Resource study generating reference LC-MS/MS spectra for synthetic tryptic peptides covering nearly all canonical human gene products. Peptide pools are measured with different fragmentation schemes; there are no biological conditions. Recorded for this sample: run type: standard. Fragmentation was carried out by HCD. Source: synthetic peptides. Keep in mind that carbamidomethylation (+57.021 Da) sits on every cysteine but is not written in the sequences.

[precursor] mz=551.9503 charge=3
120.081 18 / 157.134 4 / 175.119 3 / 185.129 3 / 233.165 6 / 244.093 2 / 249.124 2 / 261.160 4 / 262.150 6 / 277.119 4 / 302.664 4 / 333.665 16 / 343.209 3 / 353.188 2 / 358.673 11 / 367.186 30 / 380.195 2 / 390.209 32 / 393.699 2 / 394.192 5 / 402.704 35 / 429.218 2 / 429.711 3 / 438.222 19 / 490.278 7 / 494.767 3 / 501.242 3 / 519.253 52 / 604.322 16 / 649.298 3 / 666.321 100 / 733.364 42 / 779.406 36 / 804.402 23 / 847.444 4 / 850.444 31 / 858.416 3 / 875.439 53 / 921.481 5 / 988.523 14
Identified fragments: y1 +R (175.119), y2 +S (262.150), y3 +Q (390.209), y4 +E (519.253), y5 +F (666.321), y5^2 (333.665), y6 +L (779.406), y7 +A (850.444), y8 +A (921.481), b3 +RVS (343.209), b4 +F (490.278), b5 +N (604.322), b5^2 (302.664), b6 +E (733.364), b6^2 (367.186), b7 +A (804.402), b7^2 (402.704), b8 +A (875.439), b8^2 (438.222), b9 +L (988.523), b9^2 (494.767), y4-H2O (501.242), y5-NH3 (649.298), b2-NH3^2 (120.081), b6-NH3^2 (358.673), b7-H2O^2 (393.699), b7-NH3^2 (394.192), b8-NH3 (858.416), b8-H2O^2 (429.218), b8-NH3^2 (429.711), a8 (847.444), internal AL-CO (157.134), internal AL (185.129), internal LF-CO (233.165), internal NE (244.093), internal FE-CO (249.124), internal LF (261.160), internal FE (277.119)
Call: RVSFNEAALFEQSR
Conf.: confident, 99%
Mods: none | Calculated mass: 1652.8271 Da | Error: +1.2 ppm | Backbone bonds with an ion: 11 of 13 | Measured neutral mass: 1652.829 Da | Order taken from the database: R1-S3